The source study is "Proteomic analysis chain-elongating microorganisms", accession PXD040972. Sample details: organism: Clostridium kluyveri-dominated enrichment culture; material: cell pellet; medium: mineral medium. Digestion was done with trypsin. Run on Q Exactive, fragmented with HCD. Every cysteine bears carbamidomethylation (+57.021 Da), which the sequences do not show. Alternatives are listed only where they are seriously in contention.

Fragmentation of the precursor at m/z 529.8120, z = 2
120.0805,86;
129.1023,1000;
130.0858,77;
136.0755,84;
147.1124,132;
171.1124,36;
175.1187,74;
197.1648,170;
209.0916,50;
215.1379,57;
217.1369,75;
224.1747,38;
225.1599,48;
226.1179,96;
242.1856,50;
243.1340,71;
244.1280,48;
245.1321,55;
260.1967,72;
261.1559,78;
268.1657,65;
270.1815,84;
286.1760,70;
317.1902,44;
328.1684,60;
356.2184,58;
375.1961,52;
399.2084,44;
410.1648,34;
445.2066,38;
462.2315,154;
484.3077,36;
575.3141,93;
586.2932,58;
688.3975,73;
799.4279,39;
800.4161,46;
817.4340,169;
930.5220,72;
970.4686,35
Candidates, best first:
1. KIELLSNNK	0.99
Modifications: none
Formula: C46H83N13O15
Calculated monoisotopic mass: 1057.6132 Da
Precursor error: -3.5 ppm
Explained intensity: 62%
Cleavages seen: 8 of 8
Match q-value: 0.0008
Fragment assignments:
129.1023 → y1-H2O
130.0858 → y1-NH3
147.1124 → y1
224.1747 → b2-H2O
225.1599 → b2-NH3
242.1856 → b2
244.1280 → y2-NH3
261.1559 → y2
356.2184 → int(IEL)
375.1961 → y3
445.2066 → y4-NH3
462.2315 → y4
484.3077 → b4
575.3141 → y5
688.3975 → y6
799.4279 → y7-H2O
800.4161 → y7-NH3
817.4340 → y7
930.5220 → y8